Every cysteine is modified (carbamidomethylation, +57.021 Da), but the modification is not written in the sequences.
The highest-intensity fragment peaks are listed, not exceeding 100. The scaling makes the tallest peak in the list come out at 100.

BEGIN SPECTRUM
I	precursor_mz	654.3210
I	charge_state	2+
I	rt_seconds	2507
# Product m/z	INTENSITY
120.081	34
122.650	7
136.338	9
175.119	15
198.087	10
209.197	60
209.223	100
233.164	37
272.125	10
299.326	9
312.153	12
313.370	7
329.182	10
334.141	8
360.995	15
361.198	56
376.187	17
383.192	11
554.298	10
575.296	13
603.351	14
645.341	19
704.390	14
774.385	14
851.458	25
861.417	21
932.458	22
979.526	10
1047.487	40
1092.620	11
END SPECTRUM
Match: IFDASAQVDWR - secure, 99%
Modified residues: none | Theoretical neutral mass: 1306.6306 Da | Explained intensity: 43% | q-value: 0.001 | From protein: Cysteine proteinase 7 (cprG, Q94504) | Location: 107-117
Annotation:
F immonium 120.08
y1 175.12
a2 233.16
int. FDA 334.14
y2 361.20
b3 376.19
y4 575.30
y6 774.39
y7 861.42
y8 932.46
y9 1047.49

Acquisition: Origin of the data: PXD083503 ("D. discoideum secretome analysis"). The sample is from Dictyostelium discoideum. Sample conditions: material: culture supernatant (secretome); treatment: starvation; time: 6 h; medium: phosphate buffer-sorbitol with 100 µM CaCl2. The proteins were cleaved with trypsin. Acquisition instrument: Q Exactive.